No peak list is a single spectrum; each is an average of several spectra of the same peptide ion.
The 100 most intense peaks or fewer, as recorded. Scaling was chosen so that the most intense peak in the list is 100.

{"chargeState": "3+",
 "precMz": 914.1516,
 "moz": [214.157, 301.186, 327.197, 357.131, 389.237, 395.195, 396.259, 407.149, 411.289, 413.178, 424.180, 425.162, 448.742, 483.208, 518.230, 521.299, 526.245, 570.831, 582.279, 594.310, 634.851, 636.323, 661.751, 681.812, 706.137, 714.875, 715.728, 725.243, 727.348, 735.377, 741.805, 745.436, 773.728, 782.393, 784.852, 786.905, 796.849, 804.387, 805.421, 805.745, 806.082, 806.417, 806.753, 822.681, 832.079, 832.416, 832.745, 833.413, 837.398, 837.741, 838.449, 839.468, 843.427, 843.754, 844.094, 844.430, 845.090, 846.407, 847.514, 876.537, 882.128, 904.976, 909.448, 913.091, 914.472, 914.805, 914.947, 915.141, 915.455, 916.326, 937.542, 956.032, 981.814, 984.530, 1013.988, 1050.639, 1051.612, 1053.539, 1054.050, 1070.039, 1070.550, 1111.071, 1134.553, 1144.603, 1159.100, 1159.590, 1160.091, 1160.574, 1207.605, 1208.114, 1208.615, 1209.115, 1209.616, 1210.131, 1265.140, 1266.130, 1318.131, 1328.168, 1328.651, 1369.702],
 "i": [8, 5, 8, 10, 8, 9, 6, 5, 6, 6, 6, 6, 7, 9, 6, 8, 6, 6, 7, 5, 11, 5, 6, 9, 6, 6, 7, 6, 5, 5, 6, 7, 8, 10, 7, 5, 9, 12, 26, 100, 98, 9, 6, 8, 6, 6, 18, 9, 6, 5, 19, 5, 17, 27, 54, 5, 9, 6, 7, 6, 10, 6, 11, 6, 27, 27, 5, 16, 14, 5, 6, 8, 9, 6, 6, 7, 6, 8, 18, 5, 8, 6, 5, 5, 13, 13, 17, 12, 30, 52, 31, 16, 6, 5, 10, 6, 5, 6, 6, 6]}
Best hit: VLNPPDPDAIEEALESLVQIHALEK
P(correct): 0.90
Molecular formula: C122H198N30O41
Matched intensity: 30%
Order taken from the database: V1-L2, P7-S16, Q19-A22, L23-K25
What each peak is:
* 844.094 = y23(3+) 2nd isotope
* 1208.114 = y22(2+) isotope
* 1208.615 = y22(2+) 2nd isotope
* 1207.605 = y22(2+)
* 843.754 = y23(3+) isotope
* 838.449 = y7
* 843.427 = y23(3+)
* 1160.091 = y21(2+) 2nd isotope
* 1209.115 = y22(2+) 3rd isotope
* 1159.100 = y21(2+)
* 1159.590 = y21(2+) isotope
* 1160.574 = y21(2+) 3rd isotope
* 521.299 = b5
* 389.237 = y3
* 327.197 = b3
* 1050.639 = y9
* 846.407 = y15-17(2+)
* 937.542 = y8
* 636.323 = b6
* 844.430 = y23(3+) 3rd isotope

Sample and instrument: The sample comes from Zea mays. For these spectra the fragmentation method was CID.